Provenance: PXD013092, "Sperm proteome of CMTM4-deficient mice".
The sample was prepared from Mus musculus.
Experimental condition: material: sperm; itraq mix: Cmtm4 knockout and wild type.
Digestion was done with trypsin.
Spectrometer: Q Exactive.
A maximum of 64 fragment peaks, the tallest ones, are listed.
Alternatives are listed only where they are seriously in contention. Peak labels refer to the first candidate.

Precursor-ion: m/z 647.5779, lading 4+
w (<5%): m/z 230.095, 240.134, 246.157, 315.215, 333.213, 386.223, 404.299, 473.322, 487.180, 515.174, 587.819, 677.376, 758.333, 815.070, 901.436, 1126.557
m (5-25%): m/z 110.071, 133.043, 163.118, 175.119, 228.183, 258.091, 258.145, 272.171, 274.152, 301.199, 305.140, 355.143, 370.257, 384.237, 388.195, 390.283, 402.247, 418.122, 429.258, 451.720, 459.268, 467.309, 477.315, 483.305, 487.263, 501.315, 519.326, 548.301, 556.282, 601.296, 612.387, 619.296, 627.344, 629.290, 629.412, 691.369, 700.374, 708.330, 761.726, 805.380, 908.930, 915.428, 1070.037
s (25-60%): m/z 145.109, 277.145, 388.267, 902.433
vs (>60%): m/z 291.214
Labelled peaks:
y1 291.214
y2 388.267
y3 548.301
y4 708.330
y5 805.380
y6 902.433
y6++ 451.720
y7++ 587.819
y9++ 700.374
y12++ 908.930
y15+++ 761.726
b1 305.140
b4++ 386.223
y2-H2O 370.257
a1 277.145
int(PC(cam)-CO) 230.095
int(PC(cam)) 258.091
int(PPC(cam)) 355.143
int(PC(cam)C(cam)) 418.122
int(PPK(itraq4)) 467.309
int(PC(cam)C(cam)P) 515.174
int(PK(itraq4)PC(cam)) 627.344
int(PC(cam)C(cam)PQK(itraq4)) 915.428
imm(C(cam)) 133.043
cleaved tag 145.109
First choice: (itraq4)-C(cam)PPK(itraq4)PC(cam)C(cam)PQK(itraq4)PPC(cam)C(cam)PK(itraq4) [very strong, 99%]
Calculated monoisotopic mass: 2586.2849 Da
Observed mass: 2586.282 Da
Specificity: one end was not made by the enzyme
Stretches of unproven order: P2-K4, P5-C7, P8-Q9